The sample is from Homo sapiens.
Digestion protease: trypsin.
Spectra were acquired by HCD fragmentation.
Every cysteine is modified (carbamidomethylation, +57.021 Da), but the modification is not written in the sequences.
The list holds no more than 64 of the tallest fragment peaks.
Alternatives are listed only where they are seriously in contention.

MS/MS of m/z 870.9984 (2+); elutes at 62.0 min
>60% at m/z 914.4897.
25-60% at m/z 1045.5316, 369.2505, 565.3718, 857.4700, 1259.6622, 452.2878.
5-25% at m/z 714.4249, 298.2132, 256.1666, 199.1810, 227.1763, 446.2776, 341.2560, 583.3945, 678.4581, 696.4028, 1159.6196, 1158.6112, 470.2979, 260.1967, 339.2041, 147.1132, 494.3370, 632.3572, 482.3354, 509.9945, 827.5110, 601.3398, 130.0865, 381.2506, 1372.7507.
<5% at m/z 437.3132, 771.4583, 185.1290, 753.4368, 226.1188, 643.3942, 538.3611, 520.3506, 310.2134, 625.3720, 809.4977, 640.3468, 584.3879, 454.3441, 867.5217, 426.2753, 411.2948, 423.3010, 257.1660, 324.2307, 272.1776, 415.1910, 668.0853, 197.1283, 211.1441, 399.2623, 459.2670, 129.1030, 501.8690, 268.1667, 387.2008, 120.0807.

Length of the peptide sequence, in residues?
15 residues.

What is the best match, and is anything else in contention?
* IIAAITLMGPQWWLK (near certain)

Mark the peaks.
129.1030: y1-H2O; 130.0865: y1-NH3; 147.1132: y1; 185.1290: int. IA; 199.1810: a2; 226.1188: int. PQ; 227.1763: b2; 256.1666: int. IAA; 260.1967: y2; 298.2132: b3; 341.2560: a4; 369.2505: b4; 399.2623: int. AITL; 446.2776: y3; 459.2670: int. ITLM; 482.3354: b5; 565.3718: b6-H2O; 632.3572: y4; 678.4581: b7-H2O; 809.4977: b8-H2O; 827.5110: b8; 857.4700: y6; 914.4897: y7; 1045.5316: y8; 1158.6112: y9; 1159.6196: y9 isotope; 1259.6622: y10; 1372.7507: y11